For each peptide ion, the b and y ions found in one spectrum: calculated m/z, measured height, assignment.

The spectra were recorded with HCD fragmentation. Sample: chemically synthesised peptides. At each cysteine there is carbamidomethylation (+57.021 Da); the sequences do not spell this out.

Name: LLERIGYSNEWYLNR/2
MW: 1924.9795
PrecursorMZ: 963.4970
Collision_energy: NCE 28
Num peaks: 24
175.119 532 y1
227.175 97 b2
289.162 97 y2
402.246 145 y3
512.319 242 b4
565.309 113 y4
625.403 81 b5
681.346 113 b11^2
751.389 677 y5
762.878 97 b12^2
785.892 999 y12^2
845.488 145 b7
850.413 145 y13^2
932.520 113 b8
1046.563 145 b9
1081.506 226 y8
1175.605 693 b10
1244.569 113 y9
1301.591 548 y10
1361.685 258 b11
1414.675 306 y11
1524.748 226 b12
1637.832 226 b13
1751.875 370 b14

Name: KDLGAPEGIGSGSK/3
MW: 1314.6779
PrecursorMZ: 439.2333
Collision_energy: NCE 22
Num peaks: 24
147.113 20 y1
218.114 20 y5^2
234.145 10 y2
244.129 40 b2
274.656 70 y6^2
291.166 40 y3
291.666 130 b6^2
303.166 50 y7^2
356.187 90 b7^2
357.213 20 b3
378.198 70 y4
384.698 100 b8^2
414.235 50 b4
416.214 819 y9^2
435.220 999 y5
441.240 20 b9^2
485.272 939 b5
548.304 100 y6
582.325 40 b6
605.325 470 y7
711.367 80 b7
734.368 90 y8
768.389 300 b8
831.421 20 y9

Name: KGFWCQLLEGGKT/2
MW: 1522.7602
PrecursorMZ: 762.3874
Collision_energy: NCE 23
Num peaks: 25
120.066 118 y1
186.124 608 b2
248.160 294 y2
305.182 157 y3
333.192 176 b3
362.203 862 y4
491.246 431 y5
519.271 274 b4
581.789 39 b9^2
596.295 78 y10^2
604.330 216 y6
679.302 157 b5
698.340 78 y12^2
702.858 999 b12^2
717.414 98 y7
807.361 137 b6
845.473 98 y8
920.445 333 b7
1005.503 176 y9
1033.529 608 b8
1162.571 784 b9
1191.583 98 y10
1219.593 255 b10
1276.614 470 b11
1395.673 196 y12

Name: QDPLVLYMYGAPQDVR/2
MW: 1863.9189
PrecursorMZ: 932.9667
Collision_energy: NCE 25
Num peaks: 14
274.187 333 y2
454.230 166 b4
553.298 500 b5
614.326 833 y5
666.382 333 b6
685.363 333 y6
742.384 666 y7
811.424 500 y14^2
829.445 166 b7
905.448 999 y8
960.486 333 b8
1036.488 833 y9
1199.551 833 y10
1312.635 833 y11

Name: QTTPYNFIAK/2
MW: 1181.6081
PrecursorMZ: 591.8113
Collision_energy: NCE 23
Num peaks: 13
147.113 90 y1
218.150 150 y2
230.114 270 b2
331.161 70 b3
331.234 40 y3
426.734 969 y7^2
477.258 160 y8^2
478.302 70 y4
755.409 100 y6
852.461 999 y7
953.509 420 y8
1036.510 10 b9
1054.557 60 y9

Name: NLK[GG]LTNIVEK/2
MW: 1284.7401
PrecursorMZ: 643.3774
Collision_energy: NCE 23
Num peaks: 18
147.113 110 y1
228.134 300 b2
276.155 170 y2
375.224 130 y3
470.272 649 b3
488.308 50 y4
505.803 10 b8^2
529.814 829 y8^2
583.356 240 b4
586.356 729 y9^2
602.351 130 y5
684.404 60 b5
703.398 509 y6
816.483 999 y7
911.531 80 b7
1010.599 110 b8
1058.620 519 y8
1139.642 90 b9